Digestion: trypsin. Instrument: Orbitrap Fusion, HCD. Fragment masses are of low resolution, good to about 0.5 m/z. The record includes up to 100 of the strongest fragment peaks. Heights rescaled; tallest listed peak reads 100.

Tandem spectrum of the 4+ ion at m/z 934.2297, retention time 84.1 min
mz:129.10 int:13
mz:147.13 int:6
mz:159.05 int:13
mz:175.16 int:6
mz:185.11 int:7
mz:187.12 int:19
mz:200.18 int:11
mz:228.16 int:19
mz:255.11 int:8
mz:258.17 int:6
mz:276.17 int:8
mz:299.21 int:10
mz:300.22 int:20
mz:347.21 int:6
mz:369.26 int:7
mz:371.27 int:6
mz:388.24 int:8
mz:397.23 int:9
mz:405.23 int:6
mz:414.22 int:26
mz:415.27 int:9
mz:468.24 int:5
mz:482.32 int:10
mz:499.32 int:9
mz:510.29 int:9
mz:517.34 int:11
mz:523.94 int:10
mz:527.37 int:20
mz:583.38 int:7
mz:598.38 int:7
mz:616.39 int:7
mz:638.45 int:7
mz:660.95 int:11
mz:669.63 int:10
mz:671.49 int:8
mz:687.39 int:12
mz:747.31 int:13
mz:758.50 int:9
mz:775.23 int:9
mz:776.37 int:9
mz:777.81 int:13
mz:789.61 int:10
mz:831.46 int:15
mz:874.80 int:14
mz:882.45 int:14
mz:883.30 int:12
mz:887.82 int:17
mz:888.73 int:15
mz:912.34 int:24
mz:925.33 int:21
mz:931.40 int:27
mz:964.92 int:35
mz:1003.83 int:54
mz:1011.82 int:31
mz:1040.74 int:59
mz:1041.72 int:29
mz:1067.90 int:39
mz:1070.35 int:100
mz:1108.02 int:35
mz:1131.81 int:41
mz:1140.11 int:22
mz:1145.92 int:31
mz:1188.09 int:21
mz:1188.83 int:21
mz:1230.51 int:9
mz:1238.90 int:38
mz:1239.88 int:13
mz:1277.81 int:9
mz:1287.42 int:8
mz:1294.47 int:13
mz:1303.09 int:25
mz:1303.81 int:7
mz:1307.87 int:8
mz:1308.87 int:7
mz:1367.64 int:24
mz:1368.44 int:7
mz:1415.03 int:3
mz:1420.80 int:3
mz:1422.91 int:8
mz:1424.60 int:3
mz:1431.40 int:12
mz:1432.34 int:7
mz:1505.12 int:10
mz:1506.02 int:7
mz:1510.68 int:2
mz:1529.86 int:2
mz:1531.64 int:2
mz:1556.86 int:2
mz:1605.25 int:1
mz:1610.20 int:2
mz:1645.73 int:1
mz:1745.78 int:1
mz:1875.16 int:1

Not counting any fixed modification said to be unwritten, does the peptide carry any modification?
Yes, list oxidation on M8.

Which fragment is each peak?
y1-H2O+ 129.10
y1+ 147.13
a2+ 159.05
b2+ 187.12
b3+ 300.22
y3-NH3+ 371.27
y3+ 388.24
b4-NH3+ 397.23
b4+ 414.22
b4+ M+1 415.27
y4-H2O+ or a5+ 499.32
b5-NH3+ 510.29
y4+ 517.34
b5+ 527.37
y5+ 616.39
y6+ 687.39
y7+ 758.50
y13++ 775.23
y15++ 882.45
y25+++ 1003.83
y18++ 1067.90
y27+++ 1070.35
y28+++ 1108.02
y19++ 1131.81
y29+++ 1145.92
y20++ 1188.09
y21++ 1238.90
y22++ 1303.09
y11+ 1307.87
y11+ M+1 1308.87
y23++ 1367.64
y12+ 1420.80
b24++ 1424.60
y24++ 1431.40
y25++ 1505.12

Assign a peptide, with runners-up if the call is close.
DALNLAQM[Oxidation]QEQTLQLEQQSKLKEYEAAVEQLK [99%]

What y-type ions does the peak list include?
y1, y3, y4, y5, y6, y7, y11, y12, y13, y15, y18, y19, y20, y21, y22, y23, y24, y25, y27, y28 and y29.

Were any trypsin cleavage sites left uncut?
Total missed: 2 (after K20 and K22).

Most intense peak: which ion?
What appears at m/z 1070.35 is y27+++, namely the last 27 residues (AQMQEQTLQLEQQSKLKEYEAAVEQLK), charge 3+.

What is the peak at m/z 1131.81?
Ion: y19++. m/z: 1131.81. Corresponds to the last 19 residues (QLEQQSKLKEYEAAVEQLK), charge 2+.